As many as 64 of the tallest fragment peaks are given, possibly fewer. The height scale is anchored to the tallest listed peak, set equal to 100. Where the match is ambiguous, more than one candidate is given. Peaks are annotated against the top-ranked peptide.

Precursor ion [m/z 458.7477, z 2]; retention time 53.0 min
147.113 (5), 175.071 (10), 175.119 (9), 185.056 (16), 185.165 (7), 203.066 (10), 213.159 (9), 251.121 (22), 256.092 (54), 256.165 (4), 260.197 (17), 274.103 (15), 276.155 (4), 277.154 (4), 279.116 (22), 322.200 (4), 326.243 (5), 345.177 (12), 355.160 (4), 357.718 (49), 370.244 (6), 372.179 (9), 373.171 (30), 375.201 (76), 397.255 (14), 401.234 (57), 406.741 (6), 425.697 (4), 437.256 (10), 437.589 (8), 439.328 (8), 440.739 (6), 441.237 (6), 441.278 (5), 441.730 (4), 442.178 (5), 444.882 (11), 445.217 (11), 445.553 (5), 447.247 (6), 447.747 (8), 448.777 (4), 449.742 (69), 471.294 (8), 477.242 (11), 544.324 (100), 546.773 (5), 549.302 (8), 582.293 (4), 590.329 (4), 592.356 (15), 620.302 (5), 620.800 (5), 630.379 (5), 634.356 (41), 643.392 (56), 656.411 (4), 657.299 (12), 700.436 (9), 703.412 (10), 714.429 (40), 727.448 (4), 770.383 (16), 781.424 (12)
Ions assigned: y1 (147.113); a2 (175.071); b2-H2O (185.056); b2 (203.066); b3-H2O (256.092); y2 (260.197); b3 (274.103); y5 2+ (322.200); a4 (345.177); b4-H2O (355.160); y6 2+ (357.718); b4 (373.171); y3 (397.255); y7 2+ (401.234); precursor-H2O 2+ (449.742); y4 (544.324); y5 (643.392); b6 (657.299); y6 (714.429); b7 (770.383)
Best match: DSAVFHLK
Estimated confidence: almost certain
Could also be: none
Molecular formula: C42H65N11O12; Monoisotopic mass: 915.4814 Da; Intensity explained: 58%; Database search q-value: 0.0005; Neutral mass: 915.481 Da; Stretches of unproven order: none

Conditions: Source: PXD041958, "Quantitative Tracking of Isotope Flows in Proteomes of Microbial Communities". The study develops a proteomic stable isotope probing method that identifies and quantifies 15N incorporation into thousands of proteins from microbial community samples. It was validated with acid mine drainage biofilm standards of known 15N enrichment and then used to follow 15N flow from established into regrowing biofilms over time. These runs are repeat injections of one dynamic SIP sample at the first time point. Chemoautotrophic acid mine drainage biofilms grown in laboratory bioreactors with (15NH4)2SO4 as nitrogen source; whole-cell protein extract digested and analysed by LC-MS/MS on an LTQ Orbitrap Velos with Orbitrap MS2. Conditions of this sample: organism: acid mine drainage microbial community; material: biofilm; time: time point 0; setting: laboratory bioreactor, 40 °C, aerobic. The protein sample was treated with trypsin for digestion. Recorded with CID fragmentation (instrument: LTQ Orbitrap Velos).